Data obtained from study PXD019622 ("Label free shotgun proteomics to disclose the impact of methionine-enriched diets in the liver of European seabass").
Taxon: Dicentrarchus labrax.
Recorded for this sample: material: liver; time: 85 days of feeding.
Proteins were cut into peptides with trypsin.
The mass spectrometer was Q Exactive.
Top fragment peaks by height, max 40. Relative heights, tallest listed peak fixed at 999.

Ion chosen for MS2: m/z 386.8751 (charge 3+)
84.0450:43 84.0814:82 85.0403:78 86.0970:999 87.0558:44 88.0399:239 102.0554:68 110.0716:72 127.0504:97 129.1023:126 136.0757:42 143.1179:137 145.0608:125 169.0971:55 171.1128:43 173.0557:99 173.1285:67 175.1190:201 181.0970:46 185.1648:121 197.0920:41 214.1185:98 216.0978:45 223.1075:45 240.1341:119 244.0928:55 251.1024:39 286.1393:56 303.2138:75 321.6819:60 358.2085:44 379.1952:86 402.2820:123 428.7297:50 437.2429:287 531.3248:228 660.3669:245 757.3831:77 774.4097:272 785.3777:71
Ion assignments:
immonium L/I: 86.0970
y7²⁺: 437.2429
y6: 774.4097
y5: 660.3669
a1: 88.0399
y4: 531.3248
y1: 175.1190
internal GL-CO: 143.1179
a2: 145.0608
y3: 402.2820
b2: 173.0557
internal VN: 214.1185
y6-NH3²⁺: 379.1952
immonium K-NH3: 84.0814
y6-NH3: 757.3831
y2: 303.2138
immonium E: 102.0554
y5-H2O²⁺: 321.6819
b3: 286.1393
internal NE: 244.0928
y7-NH3²⁺: 428.7297
internal NE-CO: 216.0978
immonium N: 87.0558
internal GL: 171.1128
immonium E-H2O: 84.0450
Candidate: DGLVNEEVKR
Confidence in the match: 0.99
Other possibilities: nothing close
PTMs: none | Elemental formula: C48H83N15O18 | Monoisotopic mass: 1157.6041 Da | Matched intensity: 78% | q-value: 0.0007 | Source protein: Dolichyl-diphosphooligosaccharide--protein glycosyltransferase subunit 1 (rpn1, A0A8C4HS16) | Protein positions: 29-38 | Protein's organism: Dicentrarchus labrax | Observed mass: 1157.603 Da | Order taken from the database: D1-G2